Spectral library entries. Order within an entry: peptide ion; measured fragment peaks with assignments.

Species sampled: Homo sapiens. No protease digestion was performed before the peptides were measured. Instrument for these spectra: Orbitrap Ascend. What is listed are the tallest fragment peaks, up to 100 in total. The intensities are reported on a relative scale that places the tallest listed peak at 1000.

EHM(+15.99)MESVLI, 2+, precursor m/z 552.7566
113.608, 31
114.013, 38
116.123, 34
119.064, 32
120.081, 119
129.102, 58
132.102, 213 y1+
136.062, 133
136.076, 242
141.103, 42
158.991, 37
165.055, 97
173.129, 67
182.082, 160
184.074, 338
185.092, 40
199.181, 57
201.124, 43
201.304, 42
207.112, 50
213.087, 42
217.082, 46
219.134, 241
224.085, 42
229.118, 71
243.135, 44
244.886, 43
245.186, 284 y2+
249.098, 51 b2-H2O+
249.160, 53
267.109, 46 b2+
276.904, 38
312.829, 41
332.794, 39
342.676, 39
351.144, 44
362.181, 38
367.345, 38
372.199, 45
387.224, 67
396.134, 77 b3-H2O+
414.144, 60 b3+
420.226, 44
429.744, 20
430.668, 46 b7++
486.756, 64
495.773, 154
530.700, 73
543.804, 25
604.293, 82
656.216, 85 b5-H2O+
674.228, 132 b5+
716.373, 144
725.240, 133
743.251, 184 b6-H2O+
745.325, 103
761.260, 177 b6+
796.326, 82 b7-CH4SO+
811.318, 67
824.305, 90
827.979, 62
842.315, 460 b7-H2O+
856.469, 102
857.472, 226
858.311, 81
859.419, 192
860.326, 281 b7+
885.471, 379
893.482, 67
954.482, 77
972.497, 168
973.295, 57
973.415, 259 b8+
1085.586, 155
1103.618, 1000
Probability: 99%